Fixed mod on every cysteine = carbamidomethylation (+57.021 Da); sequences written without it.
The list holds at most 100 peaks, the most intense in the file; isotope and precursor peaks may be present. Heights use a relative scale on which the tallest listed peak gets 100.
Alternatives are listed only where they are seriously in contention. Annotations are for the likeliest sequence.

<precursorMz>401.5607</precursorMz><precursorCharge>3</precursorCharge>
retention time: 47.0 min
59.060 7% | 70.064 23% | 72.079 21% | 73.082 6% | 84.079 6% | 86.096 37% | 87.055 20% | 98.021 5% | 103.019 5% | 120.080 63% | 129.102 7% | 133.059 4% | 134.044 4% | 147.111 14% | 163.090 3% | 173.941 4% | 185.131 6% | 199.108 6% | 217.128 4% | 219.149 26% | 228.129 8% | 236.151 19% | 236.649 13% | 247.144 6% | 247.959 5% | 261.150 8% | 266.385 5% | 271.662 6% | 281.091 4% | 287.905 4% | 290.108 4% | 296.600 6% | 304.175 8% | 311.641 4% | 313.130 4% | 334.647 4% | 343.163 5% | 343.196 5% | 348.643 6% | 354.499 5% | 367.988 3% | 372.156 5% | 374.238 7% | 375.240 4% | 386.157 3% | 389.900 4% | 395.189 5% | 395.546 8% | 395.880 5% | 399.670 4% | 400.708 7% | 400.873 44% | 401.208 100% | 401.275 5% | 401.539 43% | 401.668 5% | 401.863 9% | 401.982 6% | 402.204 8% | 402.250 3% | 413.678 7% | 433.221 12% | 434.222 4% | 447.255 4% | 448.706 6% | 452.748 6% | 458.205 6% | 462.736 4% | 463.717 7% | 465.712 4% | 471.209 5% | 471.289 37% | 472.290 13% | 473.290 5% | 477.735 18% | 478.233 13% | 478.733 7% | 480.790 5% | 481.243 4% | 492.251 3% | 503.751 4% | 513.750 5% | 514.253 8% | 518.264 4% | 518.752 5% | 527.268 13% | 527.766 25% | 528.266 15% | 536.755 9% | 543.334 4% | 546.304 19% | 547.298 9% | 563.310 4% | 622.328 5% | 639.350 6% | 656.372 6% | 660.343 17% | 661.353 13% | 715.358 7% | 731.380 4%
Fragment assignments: y1 at 147.111, y2 at 261.150, y3 at 374.238, y4 at 471.289, y4++ at 236.151, y5++ at 271.662, y6 at 656.372, b2 at 304.175, b3 at 433.221, b4 at 546.304, b5 at 660.343, b6 at 731.380, y1-H2O at 129.102, y6-NH3 at 639.350, prec-NH3+++ at 395.546, immonium P at 70.064, immonium K-NH3 at 84.079, immonium L/I at 86.096, immonium N at 87.055, immonium F at 120.080, y3 isotope at 375.240, prec-NH3+++ isotope at 395.880, b3 isotope at 434.222, y4 isotope at 472.290, y4 2nd isotope at 473.290
Proposed sequence: RFELNAPLNK via the M+1 peak
Confidence in the match: good, 85%
Mods: none | Elemental formula: C54H88N16O15 | Bonds covered: 8 of 9 | Precursor neutral mass: 1201.660 Da (M+1 peak) | Order taken from the database: R1-F2

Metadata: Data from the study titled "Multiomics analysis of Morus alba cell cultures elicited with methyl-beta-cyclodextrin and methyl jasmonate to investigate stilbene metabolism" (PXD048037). The sample was obtained from Morus alba. Experimental condition: material: suspension culture cells; extract: total protein, phenol extraction, tryptic digest. The proteins were cleaved with trypsin. Spectra were acquired by CID fragmentation; the instrument was 6550 iFunnel Q-TOF LC/MS.